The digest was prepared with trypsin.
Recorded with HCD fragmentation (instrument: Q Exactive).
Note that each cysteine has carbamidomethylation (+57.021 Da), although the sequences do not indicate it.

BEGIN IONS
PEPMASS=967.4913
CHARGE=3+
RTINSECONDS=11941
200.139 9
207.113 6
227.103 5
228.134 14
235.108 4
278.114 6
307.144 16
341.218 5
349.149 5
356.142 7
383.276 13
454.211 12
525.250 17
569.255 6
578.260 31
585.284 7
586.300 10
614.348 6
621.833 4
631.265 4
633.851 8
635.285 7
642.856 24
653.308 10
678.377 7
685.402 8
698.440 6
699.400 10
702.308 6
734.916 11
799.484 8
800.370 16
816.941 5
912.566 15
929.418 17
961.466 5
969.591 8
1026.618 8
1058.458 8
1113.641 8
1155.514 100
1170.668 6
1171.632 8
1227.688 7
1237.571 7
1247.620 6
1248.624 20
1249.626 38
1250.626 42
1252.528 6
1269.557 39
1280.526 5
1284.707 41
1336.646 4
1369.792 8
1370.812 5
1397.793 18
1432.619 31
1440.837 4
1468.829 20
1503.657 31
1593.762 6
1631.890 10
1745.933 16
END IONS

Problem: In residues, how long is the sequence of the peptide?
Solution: 27 amino acid residues.

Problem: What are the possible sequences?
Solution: IIRPAFTLGGSGGGIAYNPEEFQAFCK, confident

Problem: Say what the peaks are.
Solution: 207.113 [int AY-CO], 227.103 [int PE], 228.134 [int LGG], 235.108 [int AY], 278.114 [int YN], 307.144 [y2], 349.149 [int AYN], 383.276 [b3], 454.211 [y3], 525.250 [y4], 569.255 [y9-H2O^2], 578.260 [y9^2], 614.348 [b13^2], 633.851 [b14-H2O^2], 635.285 [y10^2], 642.856 [b14^2], 653.308 [y5], 698.440 [b6], 699.400 [b15^2], 702.308 [int PEEFQA], 734.916 [b16^2], 799.484 [b7], 800.370 [y6], 912.566 [b8], 929.418 [y7], 969.591 [b9], 1026.618 [b10], 1058.458 [y8], 1113.641 [b11], 1155.514 [y9], 1170.668 [b12], 1227.688 [b13], 1252.528 [y10-NH3], 1269.557 [y10], 1284.707 [b14], 1369.792 [a15], 1397.793 [b15], 1432.619 [y11], 1440.837 [a16], 1468.829 [b16], 1503.657 [y12], 1631.890 [b17], 1745.933 [b18]

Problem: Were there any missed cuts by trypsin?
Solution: Missed cleavages: none.

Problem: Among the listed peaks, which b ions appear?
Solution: b3, b6, b7, b8, b9, b10, b11, b12, b13, b14, b15, b16, b17 and b18.